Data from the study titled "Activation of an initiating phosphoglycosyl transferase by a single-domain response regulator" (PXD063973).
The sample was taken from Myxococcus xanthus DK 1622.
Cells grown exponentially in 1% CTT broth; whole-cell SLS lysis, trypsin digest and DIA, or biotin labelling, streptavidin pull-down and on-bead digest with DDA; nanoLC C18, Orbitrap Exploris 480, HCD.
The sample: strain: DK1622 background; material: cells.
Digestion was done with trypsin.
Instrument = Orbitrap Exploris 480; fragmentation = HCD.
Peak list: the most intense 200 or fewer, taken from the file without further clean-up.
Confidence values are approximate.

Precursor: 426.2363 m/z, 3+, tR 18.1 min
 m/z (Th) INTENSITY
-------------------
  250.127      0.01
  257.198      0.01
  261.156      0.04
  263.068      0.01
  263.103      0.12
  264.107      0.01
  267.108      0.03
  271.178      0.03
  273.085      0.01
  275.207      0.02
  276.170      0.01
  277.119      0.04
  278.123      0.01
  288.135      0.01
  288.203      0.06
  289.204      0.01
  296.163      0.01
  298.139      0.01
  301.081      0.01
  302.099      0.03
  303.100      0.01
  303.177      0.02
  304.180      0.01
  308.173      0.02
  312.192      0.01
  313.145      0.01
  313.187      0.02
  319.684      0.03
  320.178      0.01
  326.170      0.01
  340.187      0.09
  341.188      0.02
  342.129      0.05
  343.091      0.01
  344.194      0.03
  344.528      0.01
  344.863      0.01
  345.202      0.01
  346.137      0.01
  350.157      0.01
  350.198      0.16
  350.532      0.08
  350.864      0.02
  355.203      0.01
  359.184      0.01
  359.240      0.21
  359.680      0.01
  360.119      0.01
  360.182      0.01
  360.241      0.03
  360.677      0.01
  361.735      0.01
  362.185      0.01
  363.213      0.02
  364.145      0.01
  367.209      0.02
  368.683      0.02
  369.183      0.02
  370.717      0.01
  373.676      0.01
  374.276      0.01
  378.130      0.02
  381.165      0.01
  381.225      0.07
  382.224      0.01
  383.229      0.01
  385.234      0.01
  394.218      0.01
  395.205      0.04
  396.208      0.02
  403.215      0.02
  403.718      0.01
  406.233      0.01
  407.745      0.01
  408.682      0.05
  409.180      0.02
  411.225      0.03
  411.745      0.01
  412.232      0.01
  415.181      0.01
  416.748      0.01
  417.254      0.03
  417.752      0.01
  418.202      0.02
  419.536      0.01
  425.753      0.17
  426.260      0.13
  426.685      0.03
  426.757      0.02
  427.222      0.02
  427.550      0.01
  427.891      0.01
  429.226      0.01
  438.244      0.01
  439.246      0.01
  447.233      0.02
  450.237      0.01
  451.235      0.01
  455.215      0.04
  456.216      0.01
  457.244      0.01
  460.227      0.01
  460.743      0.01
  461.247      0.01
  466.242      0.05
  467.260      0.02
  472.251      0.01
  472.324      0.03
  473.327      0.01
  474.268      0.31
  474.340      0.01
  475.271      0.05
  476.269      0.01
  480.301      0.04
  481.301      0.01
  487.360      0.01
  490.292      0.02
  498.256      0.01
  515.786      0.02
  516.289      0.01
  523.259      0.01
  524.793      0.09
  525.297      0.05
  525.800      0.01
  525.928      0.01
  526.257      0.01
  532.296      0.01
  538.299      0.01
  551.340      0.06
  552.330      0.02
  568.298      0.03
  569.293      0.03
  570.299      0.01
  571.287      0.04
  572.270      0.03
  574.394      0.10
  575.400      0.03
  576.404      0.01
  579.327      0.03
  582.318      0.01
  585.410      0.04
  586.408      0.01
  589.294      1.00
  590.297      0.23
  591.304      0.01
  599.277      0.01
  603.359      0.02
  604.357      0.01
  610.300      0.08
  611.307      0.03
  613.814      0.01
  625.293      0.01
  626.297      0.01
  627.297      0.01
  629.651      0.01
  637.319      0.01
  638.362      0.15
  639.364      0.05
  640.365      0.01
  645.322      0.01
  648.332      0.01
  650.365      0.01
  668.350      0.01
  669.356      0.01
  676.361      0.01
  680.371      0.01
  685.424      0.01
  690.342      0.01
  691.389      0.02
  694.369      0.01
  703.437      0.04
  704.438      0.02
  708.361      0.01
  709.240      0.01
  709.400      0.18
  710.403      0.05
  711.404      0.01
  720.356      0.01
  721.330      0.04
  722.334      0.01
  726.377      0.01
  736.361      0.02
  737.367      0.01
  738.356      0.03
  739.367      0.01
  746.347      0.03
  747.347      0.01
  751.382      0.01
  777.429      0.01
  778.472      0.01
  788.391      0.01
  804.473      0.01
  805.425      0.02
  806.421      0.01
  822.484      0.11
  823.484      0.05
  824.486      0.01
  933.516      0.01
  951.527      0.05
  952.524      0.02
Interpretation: LDPEIASAVHPK
Conf.: 99%
Not ruled out: -
Formula: C57H93N15O18
Theoretical neutral mass: 1275.6823 Da
Mass error: +3.7 ppm
Share of listed intensity explained: 29%
Bond coverage: 7 of 11
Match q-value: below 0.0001
From protein: Uncharacterized protein (MXAN_3457, Q1D6R9)
Species: Myxococcus xanthus
Measured neutral mass: 1275.687 Da
Peak assignments:
ion	m/z
y5 2+	276.170
internal-AVH	308.173
y6 2+	319.684
b3	326.170
internal-PEI	340.187
internal-PEI 13C	341.188
internal-DPE	342.129
y10 3+	350.198
y10 3+ 13C	350.532
y10 3+ 13C2	350.864
y7 2+	355.203
y3-H2O	363.213
y3	381.225
internal-SAVH	395.205
internal-SAVH 13C	396.208
internal-PEIA	411.225
y8 2+	411.745
internal-PEIA 13C	412.232
a4	427.222
b4	455.215
b4 13C	456.216
y9-H2O 2+	467.260
y9 2+	476.269
internal-PEIAS	498.256
y10-H2O 2+	515.786
y10-H2O 2+ 13C	516.289
y10 2+	524.793
y10 2+ 13C	525.297
y10 2+ 13C2	525.800
b5	568.298
internal-PEIASA	569.293
internal-PEIASA 13C	570.299
y6	638.362
y6 13C	639.364
y6 13C2	640.365
y7-H2O	691.389
b7-H2O	708.361
y7	709.400
y7 13C	710.403
y7 13C2	711.404
y8-H2O	804.473
y8	822.484
y8 13C	823.484
y8 13C2	824.486
y9-H2O	933.516
y9	951.527
y9 13C	952.524
Likely co-fragmented peptide: DFDDAIR, 2+, precursor 426.20. Ions: b2 263.103, y2 288.203, y3 359.240, b3 378.130, y4 474.268, y5 589.294, y6 736.361